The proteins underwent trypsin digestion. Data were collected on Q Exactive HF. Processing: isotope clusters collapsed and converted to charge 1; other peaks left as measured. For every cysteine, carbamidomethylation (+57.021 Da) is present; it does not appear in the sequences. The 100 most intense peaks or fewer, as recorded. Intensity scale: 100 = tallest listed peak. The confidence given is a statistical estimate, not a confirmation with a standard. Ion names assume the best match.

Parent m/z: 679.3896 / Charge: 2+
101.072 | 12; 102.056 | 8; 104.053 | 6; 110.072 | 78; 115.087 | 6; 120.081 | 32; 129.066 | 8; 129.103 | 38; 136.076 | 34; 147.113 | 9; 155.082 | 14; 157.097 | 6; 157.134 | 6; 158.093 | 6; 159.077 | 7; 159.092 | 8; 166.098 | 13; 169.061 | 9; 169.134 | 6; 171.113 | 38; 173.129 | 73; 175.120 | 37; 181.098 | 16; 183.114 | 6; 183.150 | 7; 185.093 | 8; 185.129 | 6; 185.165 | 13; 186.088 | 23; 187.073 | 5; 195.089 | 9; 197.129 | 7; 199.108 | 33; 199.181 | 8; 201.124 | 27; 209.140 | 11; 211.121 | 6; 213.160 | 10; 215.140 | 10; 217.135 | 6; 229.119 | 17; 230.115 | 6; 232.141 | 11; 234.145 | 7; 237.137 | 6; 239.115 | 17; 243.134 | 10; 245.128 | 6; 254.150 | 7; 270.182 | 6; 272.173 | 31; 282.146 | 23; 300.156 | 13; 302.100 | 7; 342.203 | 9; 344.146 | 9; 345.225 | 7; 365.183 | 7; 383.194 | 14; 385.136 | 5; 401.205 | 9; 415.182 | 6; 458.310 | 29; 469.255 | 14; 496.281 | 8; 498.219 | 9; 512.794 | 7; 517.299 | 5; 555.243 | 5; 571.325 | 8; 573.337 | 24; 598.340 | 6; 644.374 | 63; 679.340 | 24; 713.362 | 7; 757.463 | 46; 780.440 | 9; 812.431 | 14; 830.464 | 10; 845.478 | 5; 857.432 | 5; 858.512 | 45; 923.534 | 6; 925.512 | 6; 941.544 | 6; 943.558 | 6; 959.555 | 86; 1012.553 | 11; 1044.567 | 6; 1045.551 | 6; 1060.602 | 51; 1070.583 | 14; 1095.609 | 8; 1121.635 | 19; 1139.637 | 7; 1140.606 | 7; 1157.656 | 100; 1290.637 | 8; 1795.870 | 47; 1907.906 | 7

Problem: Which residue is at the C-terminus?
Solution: It is arginine (R).

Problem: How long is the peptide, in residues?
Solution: It contains 13 residues.

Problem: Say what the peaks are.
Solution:
mz,ion
1157.66,y11
959.56,y9
173.13,a2
644.37,y6
1060.60,y10
757.46,y7
858.51,y8
175.12,y1
458.31,y4
201.12,b2
573.34,y5
282.15,internal PTT-H2O
300.16,internal PTT
232.14,y2
342.20,internal DLL
401.21,internal PTTT
345.23,y3
1139.64,y11-H2O
270.18,a3
158.09,y1-NH3
941.54,y9-H2O
183.11,b2-H2O

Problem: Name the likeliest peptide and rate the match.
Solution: SIPTTTLADLLGR (confidence 99%)

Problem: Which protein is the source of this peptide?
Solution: Putative 4-hydroxy-4-methyl-2-oxoglutarate aldolase (proA1, A0ABY3YV74), residues 9 to 21.

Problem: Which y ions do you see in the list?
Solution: y1, y2, y3, y4, y5, y6, y7, y8, y9, y10 and y11.